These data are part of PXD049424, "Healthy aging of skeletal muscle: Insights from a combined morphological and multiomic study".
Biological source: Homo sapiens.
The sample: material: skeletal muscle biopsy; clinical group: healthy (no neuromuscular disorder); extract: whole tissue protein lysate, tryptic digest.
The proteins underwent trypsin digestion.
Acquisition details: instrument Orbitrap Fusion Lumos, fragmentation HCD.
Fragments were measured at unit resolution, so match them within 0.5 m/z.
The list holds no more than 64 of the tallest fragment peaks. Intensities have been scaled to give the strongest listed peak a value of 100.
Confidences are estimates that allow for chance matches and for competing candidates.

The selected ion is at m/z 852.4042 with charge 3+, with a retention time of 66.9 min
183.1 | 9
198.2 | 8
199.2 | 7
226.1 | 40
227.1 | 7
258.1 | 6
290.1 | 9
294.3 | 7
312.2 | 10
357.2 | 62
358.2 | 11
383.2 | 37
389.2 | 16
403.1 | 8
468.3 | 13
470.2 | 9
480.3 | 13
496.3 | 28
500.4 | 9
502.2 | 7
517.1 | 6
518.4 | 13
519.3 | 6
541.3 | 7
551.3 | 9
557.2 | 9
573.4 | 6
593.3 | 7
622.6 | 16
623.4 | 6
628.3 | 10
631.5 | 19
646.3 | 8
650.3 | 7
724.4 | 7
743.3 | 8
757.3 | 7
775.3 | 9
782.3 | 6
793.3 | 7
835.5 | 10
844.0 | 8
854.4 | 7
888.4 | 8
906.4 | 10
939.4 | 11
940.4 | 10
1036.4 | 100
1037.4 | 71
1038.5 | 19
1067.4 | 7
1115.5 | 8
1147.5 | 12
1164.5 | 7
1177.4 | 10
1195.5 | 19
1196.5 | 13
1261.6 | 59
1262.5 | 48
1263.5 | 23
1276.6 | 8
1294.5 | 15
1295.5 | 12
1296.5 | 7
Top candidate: EKESATFLC(cam)EVPQPSTEAAWFK (90%)
Precursor error: -5.6 ppm
Intensity explained: 51%
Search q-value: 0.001
Protein: Obscurin (OBSCN, Q5VST9)
Organism: Homo sapiens
Observed mass: 2554.191 Da
Annotation:
y9: 1036.4
y9 iso1: 1037.4
y11: 1261.6
y11 iso1: 1262.5
y11^2: 631.5
b10: 1195.5
b11: 1294.5
b10 iso1: 1196.5
y3: 480.3
b11 iso1: 1295.5
y10-17: 1147.5
y8: 939.4
b8: 906.4
b10-18: 1177.4
b6-18: 628.3
y7-17: 835.5
b7-18: 775.3
y4: 551.3
y8^2: 470.2
b8-18: 888.4
b6: 646.3
b11-18: 1276.6
b7: 793.3
y2: 294.3
y10: 1164.5
b2: 258.1